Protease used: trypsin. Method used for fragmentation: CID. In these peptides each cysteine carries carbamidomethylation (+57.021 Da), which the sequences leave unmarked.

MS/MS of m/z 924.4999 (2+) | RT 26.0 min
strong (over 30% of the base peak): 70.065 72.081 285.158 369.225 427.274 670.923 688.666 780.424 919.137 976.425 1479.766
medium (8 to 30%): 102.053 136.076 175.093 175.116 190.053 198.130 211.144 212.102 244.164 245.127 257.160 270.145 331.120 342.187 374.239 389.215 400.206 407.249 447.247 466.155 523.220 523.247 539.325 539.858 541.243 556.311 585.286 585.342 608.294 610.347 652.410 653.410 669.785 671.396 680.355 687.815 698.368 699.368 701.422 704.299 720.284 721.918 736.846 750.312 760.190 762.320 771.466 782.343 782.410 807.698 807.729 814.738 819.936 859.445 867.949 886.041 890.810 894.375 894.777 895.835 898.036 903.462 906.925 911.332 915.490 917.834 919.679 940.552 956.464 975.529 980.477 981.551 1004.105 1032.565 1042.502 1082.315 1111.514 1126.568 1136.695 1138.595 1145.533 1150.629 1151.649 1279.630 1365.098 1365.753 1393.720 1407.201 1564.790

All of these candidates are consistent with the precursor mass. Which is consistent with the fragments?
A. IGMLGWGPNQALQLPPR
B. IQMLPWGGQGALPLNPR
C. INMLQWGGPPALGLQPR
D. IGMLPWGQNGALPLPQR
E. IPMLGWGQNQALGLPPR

The answer is E, IPMLGWGQNQALGLPPR. Counting the matched b and y ions gives 4 for A, 2 for B, 2 for C, 4 for D and 11 for E.

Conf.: 0.99
Assigned peaks: imm P at 70.065, y1 at 175.116, b2 at 211.144, b3 at 342.187, y3 at 369.225, y5 at 539.325, y6 at 652.410, b6-H2O at 680.355, b6 at 698.368, y16-NH3^2 at 859.445, y16^2 at 867.949, prec-H2O^2 at 915.490, b9-NH3 at 980.477, y11 at 1150.629, y13 at 1393.720, b14 at 1479.766